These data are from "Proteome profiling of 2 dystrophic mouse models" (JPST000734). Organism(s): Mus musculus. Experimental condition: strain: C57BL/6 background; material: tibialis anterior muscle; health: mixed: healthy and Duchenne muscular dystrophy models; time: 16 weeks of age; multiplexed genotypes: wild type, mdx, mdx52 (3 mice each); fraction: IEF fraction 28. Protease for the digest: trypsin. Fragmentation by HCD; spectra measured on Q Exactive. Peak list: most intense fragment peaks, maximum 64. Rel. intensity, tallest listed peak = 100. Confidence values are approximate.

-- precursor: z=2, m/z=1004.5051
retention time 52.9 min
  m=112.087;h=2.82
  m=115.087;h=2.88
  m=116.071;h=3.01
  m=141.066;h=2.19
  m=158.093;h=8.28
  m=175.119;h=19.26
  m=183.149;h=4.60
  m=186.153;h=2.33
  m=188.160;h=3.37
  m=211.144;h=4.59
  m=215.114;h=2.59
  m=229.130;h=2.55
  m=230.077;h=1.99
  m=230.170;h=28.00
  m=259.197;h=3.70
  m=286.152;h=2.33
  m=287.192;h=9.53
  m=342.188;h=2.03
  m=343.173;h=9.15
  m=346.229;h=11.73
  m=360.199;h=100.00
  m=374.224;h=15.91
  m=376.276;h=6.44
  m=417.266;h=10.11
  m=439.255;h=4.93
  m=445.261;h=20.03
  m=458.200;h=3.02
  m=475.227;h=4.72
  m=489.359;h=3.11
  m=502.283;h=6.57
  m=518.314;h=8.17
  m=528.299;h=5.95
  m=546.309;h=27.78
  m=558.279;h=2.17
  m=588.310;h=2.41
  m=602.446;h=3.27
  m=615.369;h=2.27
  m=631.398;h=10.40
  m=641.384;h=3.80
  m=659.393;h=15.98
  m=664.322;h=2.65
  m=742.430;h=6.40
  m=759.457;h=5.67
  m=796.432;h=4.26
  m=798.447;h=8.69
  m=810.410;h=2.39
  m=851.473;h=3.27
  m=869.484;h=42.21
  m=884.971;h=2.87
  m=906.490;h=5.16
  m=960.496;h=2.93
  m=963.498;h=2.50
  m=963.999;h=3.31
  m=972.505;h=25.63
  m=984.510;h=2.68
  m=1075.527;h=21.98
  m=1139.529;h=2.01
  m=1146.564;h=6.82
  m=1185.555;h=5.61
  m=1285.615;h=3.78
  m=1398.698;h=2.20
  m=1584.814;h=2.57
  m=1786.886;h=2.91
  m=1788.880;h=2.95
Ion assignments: 175.119 [y1]; 360.199 [y4]; 475.227 [y5]; 588.310 [y6]; 798.447 [y8]; 869.484 [y9]; 984.510 [y10]; 287.192 [b1]; 374.224 [b2]; 445.261 [b3]; 546.309 [b4]; 659.393 [b5]; 1139.529 [b8]; 158.093 [y1-NH3]; 229.130 [y2-NH3]; 286.152 [y3-NH3]; 342.188 [y4-H2O]; 343.173 [y4-NH3]; 458.200 [y5-NH3]; 851.473 [y9-H2O]; 1185.555 [y11-NH3]; 1285.615 [y12-CH4SO]; 1398.698 [y13-CH4SO]; 528.299 [b4-H2O]; 641.384 [b5-H2O]; 742.430 [b6-CH4SO]; 960.496 [b7-CH4SO]; 1075.527 [b8-CH4SO]; 1146.564 [b9-CH4SO]; 1584.814 [b13-CH4SO]; 259.197 [a1]; 346.229 [a2]; 417.266 [a3]; 518.314 [a4]; 631.398 [a5]; 972.505 [precursor-CH4SO^2]; 183.149 [internal PL-CO]; 211.144 [internal PL]; 230.077 [internal DGG]; 439.255 [internal PLLD]; 112.087 [imm. R-NH3]; 230.170 [cleaved tag]
Top candidate: (+229.16)-GSATLM(+15.99)W(+31.99)DAPLLDGGAR
Confidence in the match: very likely, 90%
Alternative assignments: none
Mods: a TMT 6/10/11-plex tag on the N-terminus, oxidation on M6 and dioxidation on W7 | Formula: C83[13C]4H139N22[15N]O29S | Error: +1.1 ppm | Explained intensity: 87% | Bond coverage: 12 of 16 | Source protein: Titin (Ttn, A2ASS6) | Location: 30252-30268 | Measured neutral mass: 2006.996 Da